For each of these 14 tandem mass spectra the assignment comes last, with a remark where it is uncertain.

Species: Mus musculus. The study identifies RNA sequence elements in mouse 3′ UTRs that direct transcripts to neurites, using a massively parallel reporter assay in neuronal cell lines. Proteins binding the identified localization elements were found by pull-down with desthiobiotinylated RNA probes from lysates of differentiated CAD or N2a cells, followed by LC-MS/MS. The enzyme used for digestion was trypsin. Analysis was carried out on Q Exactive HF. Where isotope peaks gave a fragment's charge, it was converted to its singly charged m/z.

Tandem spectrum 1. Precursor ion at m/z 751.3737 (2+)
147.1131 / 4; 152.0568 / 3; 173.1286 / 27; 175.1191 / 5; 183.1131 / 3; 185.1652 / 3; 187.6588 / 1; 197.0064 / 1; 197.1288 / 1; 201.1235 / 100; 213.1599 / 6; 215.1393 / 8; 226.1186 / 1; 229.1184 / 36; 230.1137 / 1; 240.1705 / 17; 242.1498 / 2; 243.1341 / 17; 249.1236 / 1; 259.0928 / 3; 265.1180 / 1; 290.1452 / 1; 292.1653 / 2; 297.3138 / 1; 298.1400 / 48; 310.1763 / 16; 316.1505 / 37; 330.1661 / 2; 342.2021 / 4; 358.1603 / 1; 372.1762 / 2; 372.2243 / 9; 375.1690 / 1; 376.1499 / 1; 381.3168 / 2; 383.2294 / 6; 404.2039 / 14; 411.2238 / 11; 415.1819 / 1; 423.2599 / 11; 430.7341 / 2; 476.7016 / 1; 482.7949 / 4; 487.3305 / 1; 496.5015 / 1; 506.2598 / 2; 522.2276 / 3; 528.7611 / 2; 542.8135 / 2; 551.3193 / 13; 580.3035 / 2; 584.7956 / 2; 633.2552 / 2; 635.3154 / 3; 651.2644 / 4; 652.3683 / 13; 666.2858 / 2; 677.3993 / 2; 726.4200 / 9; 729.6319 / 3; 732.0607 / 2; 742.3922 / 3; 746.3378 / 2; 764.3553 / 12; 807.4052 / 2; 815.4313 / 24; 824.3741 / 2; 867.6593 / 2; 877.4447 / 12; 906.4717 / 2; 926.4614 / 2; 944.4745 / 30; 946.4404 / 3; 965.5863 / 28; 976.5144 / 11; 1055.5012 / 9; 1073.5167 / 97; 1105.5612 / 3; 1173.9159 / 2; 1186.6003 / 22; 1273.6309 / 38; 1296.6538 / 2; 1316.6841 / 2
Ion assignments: 201.12 is a(2) | 1073.52 is y(8) | 298.14 is b(3)-18 | 1273.63 is y(10) | 316.15 is b(3) | 229.12 is b(2) | 944.47 is y(7) | 815.43 is y(6) | 1186.60 is y(9) | 243.13 is internal-IE | 310.18 is y(2) | 652.37 is y(5) | 551.32 is y(4) | 423.26 is y(3) | 411.22 is b(4)-18 | 1055.50 is y(8)-18 | 215.14 is internal-IE-28 | 147.11 is y(1) | 259.09 is internal-EE | 242.15 is internal-QI | 926.46 is y(7)-18 | 372.18 is internal-IEE | 506.26 is internal-YTQI | 292.17 is y(2)-18 | 330.17 is internal-SIE | 584.80 is y(9)-18(2+) | 265.12 is internal-YT | 230.11 is internal-TQ
Sequence: DLSIEEYTQIYK
Est. probability: 0.99
Matched intensity: 69%; Protein match: Probable arginine--tRNA ligase, mitochondrial (Rars2, Q3U186); Organism: Mus musculus; Measured neutral mass: 1500.733 Da

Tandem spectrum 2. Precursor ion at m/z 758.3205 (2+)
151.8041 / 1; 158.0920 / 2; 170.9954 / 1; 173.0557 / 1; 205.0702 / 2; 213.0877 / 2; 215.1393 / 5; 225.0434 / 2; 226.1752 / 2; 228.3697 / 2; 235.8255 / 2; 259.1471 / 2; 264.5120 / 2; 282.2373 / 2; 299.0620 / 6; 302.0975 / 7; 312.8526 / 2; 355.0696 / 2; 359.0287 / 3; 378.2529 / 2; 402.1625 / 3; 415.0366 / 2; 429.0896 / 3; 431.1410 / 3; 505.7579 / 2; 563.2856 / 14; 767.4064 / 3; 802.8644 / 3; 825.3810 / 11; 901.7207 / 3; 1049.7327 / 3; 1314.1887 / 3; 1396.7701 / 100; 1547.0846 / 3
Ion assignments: 563.29 is y(5) | 825.38 is y(7) | 302.10 is b(3) | 431.14 is b(4)
Sequence: [Acetyl]-SGDEM[Oxidation]IFDPTMSK
Est. probability: 0.90
Matched intensity: 17%; Protein match: Eukaryotic translation initiation factor 2 subunit 2 (Eif2s2, Q99L45); Organism: Mus musculus; Measured neutral mass: 1514.626 Da

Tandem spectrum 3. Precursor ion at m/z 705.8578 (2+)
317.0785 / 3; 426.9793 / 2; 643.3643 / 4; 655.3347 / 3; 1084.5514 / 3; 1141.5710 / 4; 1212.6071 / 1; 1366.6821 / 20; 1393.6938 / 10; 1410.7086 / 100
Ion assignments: 1410.71 is parent | 643.36 is y(5) | 1141.57 is y(11) | 1084.55 is y(10) | 655.33 is y(13)(2+) | 1212.61 is y(12)
Sequence: TPAGPGTADSQRPR
Est. probability: 0.90
Matched intensity: 77%; Protein match: Protein TANC1 (Tanc1, Q0VGY8); Organism: Mus musculus; Measured neutral mass: 1409.701 Da

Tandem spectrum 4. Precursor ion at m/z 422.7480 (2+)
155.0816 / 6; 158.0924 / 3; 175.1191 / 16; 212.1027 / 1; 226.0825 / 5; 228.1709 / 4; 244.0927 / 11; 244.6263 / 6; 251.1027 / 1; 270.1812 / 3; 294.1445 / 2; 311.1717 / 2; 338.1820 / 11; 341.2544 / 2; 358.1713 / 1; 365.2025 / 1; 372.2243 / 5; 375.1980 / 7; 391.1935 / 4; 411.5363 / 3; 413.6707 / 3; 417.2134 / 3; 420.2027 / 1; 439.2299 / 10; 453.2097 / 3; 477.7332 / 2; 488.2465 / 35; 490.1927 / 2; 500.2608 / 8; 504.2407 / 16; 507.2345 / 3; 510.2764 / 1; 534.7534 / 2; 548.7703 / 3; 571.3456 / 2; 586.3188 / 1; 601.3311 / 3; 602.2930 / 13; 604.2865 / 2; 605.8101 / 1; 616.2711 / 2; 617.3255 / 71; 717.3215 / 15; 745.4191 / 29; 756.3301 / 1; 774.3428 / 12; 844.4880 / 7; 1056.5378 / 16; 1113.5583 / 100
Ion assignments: 617.33 is y(5) | 745.42 is y(6) | 175.12 is y(1) | 504.24 is y(4) | 844.49 is parent | 375.20 is y(3) | 228.17 is b(2) | 158.09 is y(1)-17 | 341.25 is b(3) | 358.17 is y(3)-17
Sequence: VKLEAER
Est. probability: 0.99
Matched intensity: 34%; Protein match: Serine--tRNA ligase, cytoplasmic (Sars1, P26638); Organism: Mus musculus; Measured neutral mass: 843.481 Da

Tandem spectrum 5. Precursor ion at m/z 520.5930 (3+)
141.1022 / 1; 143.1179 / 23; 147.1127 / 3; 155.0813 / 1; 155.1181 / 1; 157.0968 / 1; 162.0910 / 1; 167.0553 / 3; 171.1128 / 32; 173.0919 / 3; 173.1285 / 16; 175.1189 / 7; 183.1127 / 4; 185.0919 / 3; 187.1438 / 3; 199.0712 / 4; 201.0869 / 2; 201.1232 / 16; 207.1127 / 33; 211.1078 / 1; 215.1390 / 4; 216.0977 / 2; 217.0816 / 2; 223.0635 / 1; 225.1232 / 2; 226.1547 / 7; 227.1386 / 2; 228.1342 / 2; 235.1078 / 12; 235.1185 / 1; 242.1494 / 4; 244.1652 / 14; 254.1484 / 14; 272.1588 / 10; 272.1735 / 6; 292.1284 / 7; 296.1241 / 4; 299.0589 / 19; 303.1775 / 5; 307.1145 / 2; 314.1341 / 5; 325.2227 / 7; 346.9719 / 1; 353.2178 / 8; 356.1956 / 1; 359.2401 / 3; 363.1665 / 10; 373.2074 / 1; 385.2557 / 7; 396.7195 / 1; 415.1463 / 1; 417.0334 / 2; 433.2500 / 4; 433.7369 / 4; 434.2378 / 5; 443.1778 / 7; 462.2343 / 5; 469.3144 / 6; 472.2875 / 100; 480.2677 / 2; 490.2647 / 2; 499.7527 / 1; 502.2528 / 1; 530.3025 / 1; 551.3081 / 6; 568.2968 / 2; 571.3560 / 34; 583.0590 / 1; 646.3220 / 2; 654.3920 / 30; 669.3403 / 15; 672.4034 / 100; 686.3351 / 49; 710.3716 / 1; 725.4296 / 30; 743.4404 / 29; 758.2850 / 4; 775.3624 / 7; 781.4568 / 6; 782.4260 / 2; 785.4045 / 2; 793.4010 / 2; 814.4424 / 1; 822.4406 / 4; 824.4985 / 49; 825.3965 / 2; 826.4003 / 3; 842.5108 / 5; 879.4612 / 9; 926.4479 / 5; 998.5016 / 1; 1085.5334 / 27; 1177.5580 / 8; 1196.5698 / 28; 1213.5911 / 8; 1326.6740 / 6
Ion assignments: 686.34 is y(6) | 244.17 is y(2) | 363.17 is b(3) | 292.13 is b(2) | 226.15 is y(2)-18 | 775.36 is b(7) | 434.24 is a(4) | 462.23 is b(4) | 147.11 is y(1) | 227.14 is y(2)-17 | 785.40 is y(7) | 646.32 is b(6) | 502.25 is y(4) | 373.21 is y(3)
Sequence: YQAVPSEVPSEEPK
Est. probability: 0.90
Matched intensity: 12%; Protein match: Eukaryotic translation initiation factor 2A (Eif2a, Q8BJW6); Organism: Mus musculus; Measured neutral mass: 1558.757 Da

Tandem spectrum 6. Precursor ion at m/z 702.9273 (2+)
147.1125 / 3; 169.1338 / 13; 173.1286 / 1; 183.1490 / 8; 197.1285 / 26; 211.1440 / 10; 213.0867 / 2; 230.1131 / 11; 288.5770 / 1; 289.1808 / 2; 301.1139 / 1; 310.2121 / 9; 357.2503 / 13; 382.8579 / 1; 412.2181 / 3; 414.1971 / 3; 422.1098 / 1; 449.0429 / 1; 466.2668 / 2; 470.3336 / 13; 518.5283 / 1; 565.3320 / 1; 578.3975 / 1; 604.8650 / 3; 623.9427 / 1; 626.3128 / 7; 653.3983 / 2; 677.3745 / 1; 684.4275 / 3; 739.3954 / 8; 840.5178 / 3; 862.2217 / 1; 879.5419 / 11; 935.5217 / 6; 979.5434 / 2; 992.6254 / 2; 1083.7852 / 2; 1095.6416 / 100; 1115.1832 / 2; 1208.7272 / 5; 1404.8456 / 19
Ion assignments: 1095.64 is y(11) | 197.13 is b(2) | 1404.85 is parent | 357.25 is y(3) | 470.33 is y(4) | 169.13 is a(2) | 211.14 is internal-PL | 310.21 is b(3) | 183.15 is internal-PL-28 | 935.52 is b(10) | 1208.73 is y(12) | 684.43 is y(6) | 840.52 is y(8) | 604.87 is y(12)(2+) | 147.11 is y(1) | 412.22 is internal-PSAGV | 466.27 is internal-PLPSA | 653.40 is y(13)(2+) | 565.33 is b(6)
Sequence: VPLPSAGVVDIPIK
Est. probability: 0.99
Matched intensity: 79%; Protein match: Pseudouridylate synthase RPUSD4, mitochondrial (Rpusd4, Q9CWX4); Organism: Mus musculus; Measured neutral mass: 1403.840 Da

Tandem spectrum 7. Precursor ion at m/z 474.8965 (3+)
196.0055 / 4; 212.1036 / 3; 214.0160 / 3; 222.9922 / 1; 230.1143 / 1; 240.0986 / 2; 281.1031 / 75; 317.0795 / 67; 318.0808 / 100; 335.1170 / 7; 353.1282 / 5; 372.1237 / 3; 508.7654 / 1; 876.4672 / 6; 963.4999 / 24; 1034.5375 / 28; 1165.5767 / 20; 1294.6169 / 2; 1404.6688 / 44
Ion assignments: 1034.54 is y(9) | 508.77 is y(9)-18(2+)
Sequence: GM[Oxidation]SPGDMKEVISR
Est. probability: 0.50
Runners-up: GMSPGDM[Oxidation]KEVISR [0.10]; something unlisted [0.40]
The doubt is over which residue is modified.
Measured neutral mass: 1421.668 Da

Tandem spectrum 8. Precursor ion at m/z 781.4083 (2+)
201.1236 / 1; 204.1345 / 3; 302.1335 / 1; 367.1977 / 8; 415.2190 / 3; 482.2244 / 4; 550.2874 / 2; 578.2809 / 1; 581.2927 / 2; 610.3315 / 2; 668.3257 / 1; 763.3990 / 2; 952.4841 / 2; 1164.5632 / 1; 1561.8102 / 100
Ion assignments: 1561.81 is parent | 610.33 is b(6) | 763.40 is y(8)-17 | 952.48 is y(10) | 1164.56 is y(12)
Sequence: AAVRPDGDSAPGPVPR
Est. probability: 0.60
Runners-up: something unlisted [0.40]
Measured neutral mass: 1560.802 Da

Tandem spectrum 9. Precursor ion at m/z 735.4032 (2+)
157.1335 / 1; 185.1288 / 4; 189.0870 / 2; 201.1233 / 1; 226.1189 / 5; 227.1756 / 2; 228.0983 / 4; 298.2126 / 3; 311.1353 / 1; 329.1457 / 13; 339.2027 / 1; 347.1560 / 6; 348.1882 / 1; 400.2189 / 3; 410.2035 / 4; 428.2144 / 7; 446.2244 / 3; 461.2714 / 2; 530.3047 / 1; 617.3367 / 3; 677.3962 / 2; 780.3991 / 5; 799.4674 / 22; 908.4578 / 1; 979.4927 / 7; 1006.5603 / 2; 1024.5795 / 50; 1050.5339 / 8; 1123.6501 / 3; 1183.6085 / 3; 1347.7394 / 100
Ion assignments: 1024.58 is y(9) | 799.47 is y(7) | 329.15 is b(4)-18 | 428.21 is b(5)-18 | 347.16 is b(4) | 226.12 is internal-PQ | 228.10 is b(3)-18 | 446.22 is b(5) | 1123.65 is y(10) | 461.27 is y(4) | 227.18 is internal-LL | 677.40 is internal-PQPQLL | 1006.56 is y(9)-18 | 189.09 is b(2) | 201.12 is internal-TV | 339.20 is internal-PQL | 348.19 is y(3)
Sequence: TSGTVPQPQLLNSK
Est. probability: 0.90
Matched intensity: 47%; Protein match: Probable leucine--tRNA ligase, mitochondrial (Lars2, Q8VDC0); Organism: Mus musculus; Measured neutral mass: 1468.792 Da

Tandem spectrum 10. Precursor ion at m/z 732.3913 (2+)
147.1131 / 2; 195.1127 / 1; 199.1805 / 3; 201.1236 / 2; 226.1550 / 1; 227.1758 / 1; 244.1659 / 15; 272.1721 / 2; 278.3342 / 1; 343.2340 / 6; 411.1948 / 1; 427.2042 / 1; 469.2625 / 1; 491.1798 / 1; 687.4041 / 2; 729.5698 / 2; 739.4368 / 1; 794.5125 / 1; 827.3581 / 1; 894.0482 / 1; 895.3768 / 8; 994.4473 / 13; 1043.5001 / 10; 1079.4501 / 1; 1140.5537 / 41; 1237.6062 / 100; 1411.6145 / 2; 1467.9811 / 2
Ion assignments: 1237.61 is y(12) | 1140.55 is y(11) | 244.17 is y(2) | 1043.50 is y(10) | 343.23 is y(3) | 199.18 is a(2) | 147.11 is y(1) | 226.16 is y(2)-18 | 227.18 is b(2) | 195.11 is internal-PP
Sequence: ILPPPDSQSADVPK
Est. probability: 0.90
Matched intensity: 80%; Protein match: Gag protein (gag, Q7TQ39); Organism: Mus musculus; Measured neutral mass: 1462.768 Da

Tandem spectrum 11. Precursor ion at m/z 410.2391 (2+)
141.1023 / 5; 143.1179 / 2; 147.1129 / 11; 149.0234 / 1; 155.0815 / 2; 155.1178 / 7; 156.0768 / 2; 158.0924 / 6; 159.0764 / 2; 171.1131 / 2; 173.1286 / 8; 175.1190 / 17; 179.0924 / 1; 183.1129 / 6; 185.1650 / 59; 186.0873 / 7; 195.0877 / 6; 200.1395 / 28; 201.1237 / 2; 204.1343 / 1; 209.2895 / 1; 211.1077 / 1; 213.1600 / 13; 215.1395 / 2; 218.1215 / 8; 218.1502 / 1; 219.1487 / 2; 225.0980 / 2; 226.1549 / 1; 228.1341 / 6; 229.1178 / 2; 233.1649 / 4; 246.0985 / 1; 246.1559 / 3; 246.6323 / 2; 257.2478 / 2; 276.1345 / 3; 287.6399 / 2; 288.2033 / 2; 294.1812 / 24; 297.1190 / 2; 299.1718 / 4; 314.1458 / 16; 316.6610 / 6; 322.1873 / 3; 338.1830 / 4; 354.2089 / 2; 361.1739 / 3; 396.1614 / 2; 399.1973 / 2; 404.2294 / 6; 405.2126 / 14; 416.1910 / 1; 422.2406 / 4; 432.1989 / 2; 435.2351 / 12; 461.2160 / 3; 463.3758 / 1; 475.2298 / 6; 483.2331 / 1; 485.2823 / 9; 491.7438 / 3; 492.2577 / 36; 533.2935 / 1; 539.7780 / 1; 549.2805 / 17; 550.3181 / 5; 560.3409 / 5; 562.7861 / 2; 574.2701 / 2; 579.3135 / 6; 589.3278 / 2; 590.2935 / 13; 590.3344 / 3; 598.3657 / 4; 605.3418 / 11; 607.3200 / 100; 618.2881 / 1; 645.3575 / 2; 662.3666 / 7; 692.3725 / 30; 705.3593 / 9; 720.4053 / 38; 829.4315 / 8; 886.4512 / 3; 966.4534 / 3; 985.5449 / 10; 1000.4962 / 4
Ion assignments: 607.32 is y(5) | 185.17 is a(2) | 720.41 is y(6) | 200.14 is internal-LN-28 | 294.18 is y(2) | 314.15 is internal-NAQ | 405.21 is y(3)-17 | 590.29 is y(5)-17 | 213.16 is b(2) | 147.11 is y(1) | 186.09 is internal-NA | 228.13 is internal-LN | 158.09 is internal-NA-28 | 404.23 is y(3)-18 | 422.24 is y(3) | 299.17 is internal-LNA | 461.22 is internal-NAQF | 276.13 is internal-QF
Sequence: VLNAQFK
Est. probability: 0.95
Matched intensity: 52%; Protein match: Interferon-inducible protein AIM2 (Aim2, Q91VJ1); Organism: Mus musculus; Measured neutral mass: 818.464 Da

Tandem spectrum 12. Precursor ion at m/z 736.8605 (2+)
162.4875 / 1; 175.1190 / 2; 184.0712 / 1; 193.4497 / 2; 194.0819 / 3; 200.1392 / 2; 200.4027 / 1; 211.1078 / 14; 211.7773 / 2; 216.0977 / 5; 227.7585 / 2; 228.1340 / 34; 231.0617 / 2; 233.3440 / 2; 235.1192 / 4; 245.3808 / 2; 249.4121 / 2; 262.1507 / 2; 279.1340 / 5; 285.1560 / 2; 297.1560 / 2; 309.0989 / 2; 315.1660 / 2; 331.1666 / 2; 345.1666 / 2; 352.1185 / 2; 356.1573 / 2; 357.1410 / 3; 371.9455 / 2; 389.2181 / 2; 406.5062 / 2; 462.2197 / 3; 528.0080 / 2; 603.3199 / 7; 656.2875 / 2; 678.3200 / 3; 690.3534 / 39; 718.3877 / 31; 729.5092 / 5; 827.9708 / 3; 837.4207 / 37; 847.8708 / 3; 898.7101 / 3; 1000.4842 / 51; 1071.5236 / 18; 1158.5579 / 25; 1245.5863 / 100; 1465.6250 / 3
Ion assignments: 1245.59 is y(12) | 1000.48 is y(9) | 690.35 is y(7) | 837.42 is y(8) | 228.13 is b(2) | 1158.56 is y(11) | 1071.52 is y(10) | 211.11 is b(2)-17 | 603.32 is y(6) | 216.10 is internal-QS | 678.32 is y(13)-18(2+) | 315.17 is b(3) | 297.16 is b(3)-18 | 285.16 is internal-GQV | 175.12 is y(1) | 262.15 is y(2) | 200.14 is a(2)
Sequence: VQSSAYFSGGQVSR
Est. probability: 0.99
Matched intensity: 77%; Protein match: Ribonuclease H2 subunit B (Rnaseh2b, Q80ZV0); Organism: Mus musculus; Measured neutral mass: 1471.706 Da

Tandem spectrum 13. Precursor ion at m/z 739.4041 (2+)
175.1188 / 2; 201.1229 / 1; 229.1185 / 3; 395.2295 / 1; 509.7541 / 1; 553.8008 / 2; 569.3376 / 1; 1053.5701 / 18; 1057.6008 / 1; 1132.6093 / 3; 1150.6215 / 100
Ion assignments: 1150.62 is y(11) | 1053.57 is y(10) | 229.12 is b(2) | 1132.61 is y(11)-18 | 175.12 is y(1) | 569.34 is y(5) | 395.23 is internal-VPPT | 201.12 is a(2)
Sequence: IDVPPTANTPTPVR
Est. probability: 0.90
Matched intensity: 97%; Protein match: Arf-GAP with GTPase, ANK repeat and PH domain-containing protein 1 (Agap1, Q8BXK8); Organism: Mus musculus; Measured neutral mass: 1476.794 Da

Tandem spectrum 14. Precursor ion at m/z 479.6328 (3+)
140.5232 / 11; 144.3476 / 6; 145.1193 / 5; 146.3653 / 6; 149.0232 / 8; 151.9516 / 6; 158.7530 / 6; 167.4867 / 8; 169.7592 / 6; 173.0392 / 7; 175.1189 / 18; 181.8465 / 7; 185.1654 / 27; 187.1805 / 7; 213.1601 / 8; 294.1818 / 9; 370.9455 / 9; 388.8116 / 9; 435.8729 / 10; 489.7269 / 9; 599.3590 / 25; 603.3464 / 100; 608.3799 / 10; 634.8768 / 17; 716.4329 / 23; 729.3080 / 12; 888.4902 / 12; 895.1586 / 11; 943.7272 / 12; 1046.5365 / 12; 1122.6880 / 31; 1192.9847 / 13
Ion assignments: 603.35 is y(5) | 1122.69 is y(10) | 716.43 is y(6) | 175.12 is y(1) | 608.38 is b(6) | 294.18 is internal-PPV
Sequence: VSKPPVIISDLIR
Est. probability: 0.90
Matched intensity: 42%; Measured neutral mass: 1435.877 Da